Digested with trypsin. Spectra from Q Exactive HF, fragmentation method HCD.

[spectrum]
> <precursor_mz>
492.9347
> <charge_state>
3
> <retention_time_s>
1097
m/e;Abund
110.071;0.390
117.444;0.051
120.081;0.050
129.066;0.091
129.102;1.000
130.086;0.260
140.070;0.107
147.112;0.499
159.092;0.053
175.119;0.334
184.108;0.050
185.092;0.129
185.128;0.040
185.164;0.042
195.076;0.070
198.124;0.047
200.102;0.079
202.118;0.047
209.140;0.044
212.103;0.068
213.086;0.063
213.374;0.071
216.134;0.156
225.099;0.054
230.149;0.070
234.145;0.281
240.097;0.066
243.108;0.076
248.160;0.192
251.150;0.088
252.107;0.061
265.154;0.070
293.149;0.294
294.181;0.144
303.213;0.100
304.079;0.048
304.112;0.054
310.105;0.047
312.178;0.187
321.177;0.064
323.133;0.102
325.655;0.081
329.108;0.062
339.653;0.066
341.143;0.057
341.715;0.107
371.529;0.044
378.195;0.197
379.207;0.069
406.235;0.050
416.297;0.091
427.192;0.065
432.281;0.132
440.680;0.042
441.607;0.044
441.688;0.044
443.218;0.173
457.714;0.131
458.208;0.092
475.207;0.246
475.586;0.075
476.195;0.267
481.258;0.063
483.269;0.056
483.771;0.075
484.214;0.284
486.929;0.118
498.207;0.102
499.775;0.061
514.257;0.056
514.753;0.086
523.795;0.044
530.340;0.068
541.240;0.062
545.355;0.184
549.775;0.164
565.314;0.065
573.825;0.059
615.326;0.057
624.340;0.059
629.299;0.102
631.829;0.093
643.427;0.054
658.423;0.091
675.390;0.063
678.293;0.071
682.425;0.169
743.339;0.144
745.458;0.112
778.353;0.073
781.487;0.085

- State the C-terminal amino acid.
  Lysine, written K.

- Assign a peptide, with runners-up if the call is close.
  QTTNNHVHLALTK (prob. 85%); or QTTNNHVHIALTK (prob. 15%)
Mass alone cannot separate the I and L versions.

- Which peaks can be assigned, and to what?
  147.112 -> y1, 248.160 -> y2, 432.281 -> y4, 682.425 -> y6, 341.715 -> y6²⁺, 781.487 -> y7, 573.825 -> y10²⁺, 624.340 -> y11²⁺, 615.326 -> b11²⁺, 129.102 -> y1-H2O, 130.086 -> y1-NH3, 230.149 -> y2-H2O, 565.314 -> y10-NH3²⁺, 212.103 -> b2-H2O, 213.086 -> b2-NH3, 427.192 -> b4-H2O, 541.240 -> b5-H2O, 678.293 -> b6-H2O, 339.653 -> b6-H2O²⁺, 778.353 -> b7-NH3, 457.714 -> b8-H2O²⁺, 458.208 -> b8-NH3²⁺, 514.257 -> b9-H2O²⁺, 514.753 -> b9-NH3²⁺, 549.775 -> b10-H2O²⁺, 202.118 -> a2, 486.929 -> p-H2O³⁺, 110.071 -> H immonium

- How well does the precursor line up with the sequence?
  Referenced to the computed m/z of 492.9354, the error is -1.5 ppm.

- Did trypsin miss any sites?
  Zero.